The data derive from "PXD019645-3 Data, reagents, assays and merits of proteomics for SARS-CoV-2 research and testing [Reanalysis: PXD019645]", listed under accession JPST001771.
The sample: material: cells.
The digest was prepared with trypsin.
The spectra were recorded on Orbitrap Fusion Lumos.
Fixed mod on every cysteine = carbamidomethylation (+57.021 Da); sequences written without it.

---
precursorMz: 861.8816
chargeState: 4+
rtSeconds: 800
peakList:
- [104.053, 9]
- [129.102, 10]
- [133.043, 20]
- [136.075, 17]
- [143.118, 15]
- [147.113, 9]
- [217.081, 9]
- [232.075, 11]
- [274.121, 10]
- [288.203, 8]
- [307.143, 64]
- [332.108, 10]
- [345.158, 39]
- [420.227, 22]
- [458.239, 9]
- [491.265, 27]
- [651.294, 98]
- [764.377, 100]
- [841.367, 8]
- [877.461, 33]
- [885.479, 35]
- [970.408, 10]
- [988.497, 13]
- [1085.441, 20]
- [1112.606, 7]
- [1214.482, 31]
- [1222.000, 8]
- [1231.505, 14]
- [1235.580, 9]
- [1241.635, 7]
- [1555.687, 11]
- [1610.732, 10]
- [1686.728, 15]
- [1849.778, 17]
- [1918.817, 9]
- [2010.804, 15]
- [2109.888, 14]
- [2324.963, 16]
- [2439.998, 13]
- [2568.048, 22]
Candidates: {"GLMCLEHEDEKVNMYCVTDDQLICALCK": 0.99}
Modifications: only the fixed ones | Monoisotopic mass: 3443.4998 Da | Explained intensity: 85% | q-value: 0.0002 | Order taken from the database: G1-H7, K11-N13, C16-T18
Annotated peaks: 764.377 = y6, 651.294 = y5, 307.143 = y2, 345.158 = int VNM, 877.461 = y7, 1214.482 = b10, 491.265 = y4, 420.227 = y3, 2568.048 = b21, 1085.441 = b9, 133.043 = imm. C(cam), 1849.778 = b15, 136.075 = imm. Y, 2324.963 = b19, 1686.728 = b14, 143.118 = a2, 2439.998 = b20, 988.497 = y8-NH3, 232.075 = int CA, 1555.687 = b13, 970.408 = b8, 274.121 = int CL, 332.108 = int TDD, 129.102 = y1-H2O, 1235.580 = y10, 147.113 = y1, 104.053 = imm. M, 458.239 = int LICA, 217.081 = int TD, 841.367 = b7